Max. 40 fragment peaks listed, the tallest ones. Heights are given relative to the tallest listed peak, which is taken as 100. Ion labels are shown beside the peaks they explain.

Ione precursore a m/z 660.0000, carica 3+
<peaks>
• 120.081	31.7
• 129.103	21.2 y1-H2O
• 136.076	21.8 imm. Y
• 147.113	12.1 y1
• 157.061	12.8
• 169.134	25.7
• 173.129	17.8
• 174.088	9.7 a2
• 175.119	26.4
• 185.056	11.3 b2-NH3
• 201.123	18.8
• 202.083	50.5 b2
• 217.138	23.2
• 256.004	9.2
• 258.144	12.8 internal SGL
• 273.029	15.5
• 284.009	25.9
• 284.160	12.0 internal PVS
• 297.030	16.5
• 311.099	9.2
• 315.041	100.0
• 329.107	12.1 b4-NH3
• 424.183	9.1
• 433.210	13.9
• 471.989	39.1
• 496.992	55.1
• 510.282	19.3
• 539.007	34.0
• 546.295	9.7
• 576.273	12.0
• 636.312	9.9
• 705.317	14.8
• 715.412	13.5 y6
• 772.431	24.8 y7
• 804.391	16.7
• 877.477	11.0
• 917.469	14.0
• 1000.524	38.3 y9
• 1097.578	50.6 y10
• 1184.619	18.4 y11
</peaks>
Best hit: SNSGLATYSPPMGPVSERK
Probability correct: 0.90
Next best: none found
Molecular formula: C84H136N24O29S
Precursor error: +7.9 ppm
Intensity explained: 34%
Species: Homo sapiens
Neutral mass: 1976.978 Da
Order not shown by the fragments: S1-N2, S3-Y8, P11-M12, P14-R18

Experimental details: The sample analysed here came from Homo sapiens. Conditions of this sample: strain: HEK293T; material: cells; method: Q Exactive, data-dependent MS/MS. Protease used: trypsin. Precursor fragmentation: HCD.